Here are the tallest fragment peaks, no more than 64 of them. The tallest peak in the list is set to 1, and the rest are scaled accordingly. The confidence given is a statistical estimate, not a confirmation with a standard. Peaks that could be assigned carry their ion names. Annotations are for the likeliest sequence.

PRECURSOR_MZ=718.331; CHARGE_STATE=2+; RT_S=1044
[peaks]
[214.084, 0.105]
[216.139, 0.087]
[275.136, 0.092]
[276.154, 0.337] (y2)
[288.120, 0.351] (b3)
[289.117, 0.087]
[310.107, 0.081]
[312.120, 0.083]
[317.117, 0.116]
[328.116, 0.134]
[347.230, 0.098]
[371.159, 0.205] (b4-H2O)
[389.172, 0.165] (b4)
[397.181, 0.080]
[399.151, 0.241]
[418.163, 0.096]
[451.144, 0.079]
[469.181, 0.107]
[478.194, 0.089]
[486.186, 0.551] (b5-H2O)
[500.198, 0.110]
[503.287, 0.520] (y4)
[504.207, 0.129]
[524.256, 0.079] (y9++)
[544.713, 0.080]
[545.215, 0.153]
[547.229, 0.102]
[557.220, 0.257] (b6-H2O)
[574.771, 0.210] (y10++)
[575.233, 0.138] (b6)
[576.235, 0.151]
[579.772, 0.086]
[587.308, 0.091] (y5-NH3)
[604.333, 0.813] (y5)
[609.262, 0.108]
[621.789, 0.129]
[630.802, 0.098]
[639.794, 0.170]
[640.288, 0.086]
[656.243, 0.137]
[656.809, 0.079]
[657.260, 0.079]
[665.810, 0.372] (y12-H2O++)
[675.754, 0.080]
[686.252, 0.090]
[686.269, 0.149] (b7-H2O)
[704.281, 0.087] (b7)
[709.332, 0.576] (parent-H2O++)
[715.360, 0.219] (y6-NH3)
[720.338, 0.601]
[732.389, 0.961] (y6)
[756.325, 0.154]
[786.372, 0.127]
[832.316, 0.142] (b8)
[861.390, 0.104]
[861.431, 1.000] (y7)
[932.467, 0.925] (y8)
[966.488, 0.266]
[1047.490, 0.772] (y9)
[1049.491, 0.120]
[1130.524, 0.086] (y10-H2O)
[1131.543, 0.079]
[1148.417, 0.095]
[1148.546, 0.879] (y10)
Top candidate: SAETDAEQTNIEK, near certain
Elemental formula: C57H94N16O27 | Intensity explained: 66% | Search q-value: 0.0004 | Order not shown by the fragments: S1-E3, N10-I11, E12-K13

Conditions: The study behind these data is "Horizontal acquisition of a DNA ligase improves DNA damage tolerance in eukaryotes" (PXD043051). Source species: Adineta vaga. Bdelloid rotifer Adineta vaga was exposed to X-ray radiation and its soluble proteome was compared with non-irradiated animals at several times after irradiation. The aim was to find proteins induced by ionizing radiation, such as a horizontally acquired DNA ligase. The proteins had been digested by trypsin. Instrument | timsTOF Pro.